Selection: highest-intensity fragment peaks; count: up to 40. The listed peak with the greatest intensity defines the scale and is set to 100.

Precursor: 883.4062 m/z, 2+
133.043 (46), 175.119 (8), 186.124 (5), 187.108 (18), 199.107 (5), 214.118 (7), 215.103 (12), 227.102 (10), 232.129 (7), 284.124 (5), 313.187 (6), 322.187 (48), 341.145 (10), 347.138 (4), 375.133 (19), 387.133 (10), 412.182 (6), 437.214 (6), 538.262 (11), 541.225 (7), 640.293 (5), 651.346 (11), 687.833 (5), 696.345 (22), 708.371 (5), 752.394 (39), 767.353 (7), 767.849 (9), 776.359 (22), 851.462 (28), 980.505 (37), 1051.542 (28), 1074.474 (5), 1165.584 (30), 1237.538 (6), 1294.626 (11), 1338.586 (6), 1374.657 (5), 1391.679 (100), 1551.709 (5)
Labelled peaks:
175.119,y1
322.187,y2
437.214,y3
538.262,y4
651.346,y5
752.394,y6
851.462,y7
980.505,y8
1051.542,y9
1165.584,y10
1294.626,y11
1391.679,y12
696.345,y12 2+
1551.709,y13
776.359,y13 2+
215.103,b2
375.133,b3
1374.657,y12-NH3
687.833,y12-NH3 2+
767.353,y13-H2O 2+
767.849,y13-NH3 2+
187.108,a2
347.138,a3
199.107,int PE-CO
227.102,int PE
341.145,int PEN
387.133,int C(cam)PE
412.182,int PENA
541.225,int PENAE
640.293,int PENAEV
133.043,immonium C(cam)
Rank 1: DVC(cam)PENAEVTLTDFR [99%]
PTMs: carbamidomethylation on C3; Molecular formula: C74H116N20O28S; Calculated mass: 1764.7989 Da; Bonds covered: 13 of 14; Termini: one end was not made by the enzyme

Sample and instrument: Sample species: Homo sapiens. Recorded for this sample: material: intervertebral disc; extract: 4M guanidine hydrochloride extract, tryptic peptides; fraction: high pH reversed-phase fraction 2. enzyme=trypsin. Instrument = Orbitrap Fusion Lumos; fragmentation = HCD.